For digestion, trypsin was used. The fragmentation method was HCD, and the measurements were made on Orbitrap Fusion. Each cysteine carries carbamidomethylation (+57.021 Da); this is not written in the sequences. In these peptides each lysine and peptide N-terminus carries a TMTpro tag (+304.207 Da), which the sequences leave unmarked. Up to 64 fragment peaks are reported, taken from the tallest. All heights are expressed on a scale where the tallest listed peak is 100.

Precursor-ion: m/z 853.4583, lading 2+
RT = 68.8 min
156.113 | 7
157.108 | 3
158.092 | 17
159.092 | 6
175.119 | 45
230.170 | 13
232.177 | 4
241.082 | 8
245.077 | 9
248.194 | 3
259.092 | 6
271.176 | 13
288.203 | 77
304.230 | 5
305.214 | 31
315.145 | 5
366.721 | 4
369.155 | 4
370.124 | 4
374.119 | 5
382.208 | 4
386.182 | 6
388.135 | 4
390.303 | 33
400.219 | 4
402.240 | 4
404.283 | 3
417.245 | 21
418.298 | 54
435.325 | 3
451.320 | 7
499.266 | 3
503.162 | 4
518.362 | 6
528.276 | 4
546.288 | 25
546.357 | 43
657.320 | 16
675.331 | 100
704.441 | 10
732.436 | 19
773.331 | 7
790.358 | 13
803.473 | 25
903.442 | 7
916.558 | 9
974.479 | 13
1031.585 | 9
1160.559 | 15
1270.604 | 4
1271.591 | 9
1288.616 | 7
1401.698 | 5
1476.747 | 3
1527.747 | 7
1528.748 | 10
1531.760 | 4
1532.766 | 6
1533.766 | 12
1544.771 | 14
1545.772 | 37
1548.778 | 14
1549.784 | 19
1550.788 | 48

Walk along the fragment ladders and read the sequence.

Taking the precursor at m/z 853.4583 with its charge of 2+, we get a neutral mass of 1704.902 Da.

Reading from the C-terminal end, the y series starts at water plus a proton (19.018):
y1 175.119: +156.101 = R
y2 288.203: +113.084 = L/I
y3 417.245: +129.042 = E
y4 546.288: +129.043 = E
y5 675.331: +129.043 = E
y6 790.358: +115.027 = D
y7 903.442: +113.084 = L/I
y8 974.479: +71.037 = A
y9 1160.559: +186.080 = W
y10 1288.616: +128.057 = Q
Subtracting the last y ion from MH+: 417.29 = L/I with the terminal +304.21

From a start of one proton (1.007), the b ions read from the N-terminal end:
b1 418.298: +417.291 = L/I with the terminal +304.21
b2 546.357: +128.059 = Q
b3 732.436: +186.079 = W
b4 803.473: +71.037 = A
b5 916.558: +113.085 = L/I
b6 1031.585: +115.027 = D

The matching peptide is LQWAIDEEELR; 1704.901 Da is its calculated mass. The masses do not tell L from I, so that choice is not read from the ladders.

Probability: 0.99
Ions assigned: y1 (175.119) | y2 (288.203) | y3 (417.245) | y4 (546.288) | y5 (675.331) | y6 (790.358) | y7 (903.442) | y8 (974.479) | y9 (1160.559) | y10 (1288.616) | b1 (418.298) | b2 (546.357) | b3 (732.436) | b4 (803.473) | b5 (916.558) | b6 (1031.585) | y1-H2O (157.108) | y1-NH3 (158.092) | y2-NH3 (271.176) | y3-NH3 (400.219) | y4-H2O (528.276) | y5-H2O (657.320) | y6-NH3 (773.331) | y10-H2O (1270.604) | y10-NH3 (1271.591) | a1 (390.303) | a2 (518.362) | a3 (704.441) | internal EE-H2O (241.082) | internal DE (245.077) | internal EE (259.092) | internal QW (315.145) | internal EEE-H2O (370.124) | internal DEE (374.119) | internal QWA (386.182) | internal EEE (388.135) | internal QWAI (499.266) | internal DEEE (503.162) | imm W (159.092) | intact tag (305.214)